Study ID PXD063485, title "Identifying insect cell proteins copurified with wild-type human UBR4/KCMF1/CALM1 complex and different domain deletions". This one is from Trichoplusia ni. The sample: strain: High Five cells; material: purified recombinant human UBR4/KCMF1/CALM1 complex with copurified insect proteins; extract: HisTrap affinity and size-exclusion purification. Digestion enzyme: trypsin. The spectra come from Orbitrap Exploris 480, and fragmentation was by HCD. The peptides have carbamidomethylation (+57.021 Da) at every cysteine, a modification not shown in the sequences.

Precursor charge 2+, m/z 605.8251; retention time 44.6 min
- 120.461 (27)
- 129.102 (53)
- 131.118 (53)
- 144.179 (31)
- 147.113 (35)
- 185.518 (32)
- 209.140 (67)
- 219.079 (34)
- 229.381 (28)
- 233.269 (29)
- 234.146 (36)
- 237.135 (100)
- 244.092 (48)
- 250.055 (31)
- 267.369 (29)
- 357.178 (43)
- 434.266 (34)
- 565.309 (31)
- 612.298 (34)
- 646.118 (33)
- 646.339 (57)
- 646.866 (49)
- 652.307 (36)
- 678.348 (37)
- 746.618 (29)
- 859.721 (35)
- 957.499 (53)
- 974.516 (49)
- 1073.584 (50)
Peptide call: HVQSLPDLSSK 99%
PTMs: none
Theoretical neutral mass: 1209.6354 Da
Precursor error: +0.2 ppm
Intensity explained: 47%
Bonds covered: 6 of 10
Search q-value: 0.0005
From protein: Zinc finger protein 431-like (LOC113509044, A0A7E5X4G6)
Protein's organism: Trichoplusia ni
Fragment ions: 129.102 y1-H2O, 147.113 y1, 209.140 a2, 234.146 y2, 237.135 b2, 434.266 y4, 565.309 b5, 646.339 y6, 957.499 y9-NH3, 974.516 y9, 1073.584 y10